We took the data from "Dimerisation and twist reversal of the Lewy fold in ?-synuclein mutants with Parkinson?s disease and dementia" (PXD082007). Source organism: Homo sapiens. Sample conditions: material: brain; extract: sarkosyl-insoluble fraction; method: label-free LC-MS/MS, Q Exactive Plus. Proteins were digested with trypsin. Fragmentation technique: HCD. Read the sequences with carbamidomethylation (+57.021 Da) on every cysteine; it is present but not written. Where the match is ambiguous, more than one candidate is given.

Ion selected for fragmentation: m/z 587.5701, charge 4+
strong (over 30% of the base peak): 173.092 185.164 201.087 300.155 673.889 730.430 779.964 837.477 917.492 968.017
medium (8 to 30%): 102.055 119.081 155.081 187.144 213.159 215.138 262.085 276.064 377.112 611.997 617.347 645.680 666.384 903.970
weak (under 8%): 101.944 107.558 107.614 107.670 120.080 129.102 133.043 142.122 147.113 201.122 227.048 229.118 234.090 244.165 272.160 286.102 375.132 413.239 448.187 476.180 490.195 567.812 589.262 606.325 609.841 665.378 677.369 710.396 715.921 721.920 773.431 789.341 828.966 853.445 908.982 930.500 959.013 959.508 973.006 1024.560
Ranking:
#1 AEVITCDVLLVCIGRRPFTK (99%)
Mods: only the fixed ones; Chemical formula: C103H175N29O29S2; Calculated monoisotopic mass: 2346.2552 Da; Precursor error: -1.7 ppm; Intensity explained: 86%; Cleavages seen: 11 of 19; Protein match: Dihydrolipoyl dehydrogenase, mitochondrial (DLD, P09622); Organism: Homo sapiens; Neutral mass: 2346.251 Da; Residues whose order the peaks leave open: A1-E2, C12-T19
Fragment assignments: {"immonium E": 102.055, "immonium F": 120.080, "y1-H2O": 129.102, "immonium C(cam)": 133.043, "y1": 147.113, "a2": 173.092, "internal VI-CO": 185.164, "internal IT-CO": 187.144, "b2": 201.087, "internal EV-CO": 201.122, "internal VI": 213.159, "internal IT": 215.138, "internal EV": 229.118, "internal TC-CO": 234.090, "internal TC": 262.085, "a3": 272.160, "internal CD": 276.064, "b3": 300.155, "internal CDV": 375.132, "internal TCD": 377.112, "b4": 413.239, "internal TCDV": 476.180, "internal ITCD": 490.195, "y9(2+)": 567.812, "y15(3+)": 611.997, "y10(2+)": 617.347, "y16(3+)": 645.680, "y11-NH3(2+)": 665.378, "y11(2+)": 673.889, "y12-NH3(2+)": 721.920, "y12(2+)": 730.430, "y13(2+)": 779.964, "b7": 789.341, "y14-NH3(2+)": 828.966, "y14(2+)": 837.477, "y15-NH3(2+)": 908.982, "y15(2+)": 917.492, "y16-H2O(2+)": 959.013, "y16-NH3(2+)": 959.508, "y16(2+)": 968.017, "y17(2+)": 1024.560}